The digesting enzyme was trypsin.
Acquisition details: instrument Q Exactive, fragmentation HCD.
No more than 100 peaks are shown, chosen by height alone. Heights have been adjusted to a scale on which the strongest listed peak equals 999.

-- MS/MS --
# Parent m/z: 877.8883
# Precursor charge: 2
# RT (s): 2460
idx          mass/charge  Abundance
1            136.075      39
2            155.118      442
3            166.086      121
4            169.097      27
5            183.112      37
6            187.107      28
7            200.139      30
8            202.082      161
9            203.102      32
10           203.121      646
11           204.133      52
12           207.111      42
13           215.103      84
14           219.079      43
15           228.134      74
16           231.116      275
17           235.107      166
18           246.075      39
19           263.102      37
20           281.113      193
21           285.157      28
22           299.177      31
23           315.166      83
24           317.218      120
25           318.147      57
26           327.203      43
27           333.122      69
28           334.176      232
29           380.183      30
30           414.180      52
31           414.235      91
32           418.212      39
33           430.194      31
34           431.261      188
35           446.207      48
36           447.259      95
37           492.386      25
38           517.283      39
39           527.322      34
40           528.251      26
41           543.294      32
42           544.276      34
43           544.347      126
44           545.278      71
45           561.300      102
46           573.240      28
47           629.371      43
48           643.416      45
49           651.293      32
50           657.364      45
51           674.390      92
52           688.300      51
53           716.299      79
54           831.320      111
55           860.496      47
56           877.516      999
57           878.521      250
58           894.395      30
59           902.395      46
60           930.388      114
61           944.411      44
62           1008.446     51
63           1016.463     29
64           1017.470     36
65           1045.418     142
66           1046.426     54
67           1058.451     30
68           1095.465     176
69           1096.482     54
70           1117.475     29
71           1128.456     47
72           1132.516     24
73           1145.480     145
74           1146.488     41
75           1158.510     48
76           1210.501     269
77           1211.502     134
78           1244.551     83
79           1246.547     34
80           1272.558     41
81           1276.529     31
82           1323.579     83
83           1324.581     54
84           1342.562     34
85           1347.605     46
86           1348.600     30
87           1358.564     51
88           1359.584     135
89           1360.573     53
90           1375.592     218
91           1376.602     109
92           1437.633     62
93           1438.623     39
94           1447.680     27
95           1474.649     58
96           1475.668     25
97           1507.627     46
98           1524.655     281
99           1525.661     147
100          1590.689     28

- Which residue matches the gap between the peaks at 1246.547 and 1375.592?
  The two peaks differ by 129.045; this matches glutamate (E), residue mass 129.043.

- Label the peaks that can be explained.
  y1 (166.086) | y2 (281.113) | y3 (380.183) | y7 (894.395) | y8 (1008.446) | y9 (1095.465) | y10 (1210.501) | y11 (1323.579) | y12 (1437.633) | y13 (1524.655) | b2 (231.116) | b3 (318.147) | b5 (545.278) | b9 (1017.470) | b10 (1132.516) | b11 (1246.547) | b12 (1375.592) | b12^2 (688.300) | b13 (1474.649) | y2-H2O (263.102) | y13-NH3 (1507.627) | b4-H2O (414.180) | b5-NH3 (528.251) | b12-NH3 (1358.564) | a2 (203.121) | a5 (517.283) | SNL internal (315.166) | MSN internal (333.122) | SNLD internal (430.194) | MSNL internal (446.207) | y10 M+1 (1211.502) | y11 M+1 (1324.581) | b12 M+1 (1376.602) | y13 M+1 (1525.661)

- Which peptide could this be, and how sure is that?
  1. VMSNLDSNRDNEVDF - near certain

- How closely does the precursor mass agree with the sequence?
  Computed m/z 877.8861, giving +2.5 ppm error.

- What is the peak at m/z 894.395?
  That peak, m/z 894.395, is y7: the last 7 residues (RDNEVDF), charge 1+.

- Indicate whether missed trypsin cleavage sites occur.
  1 left uncut: after R9.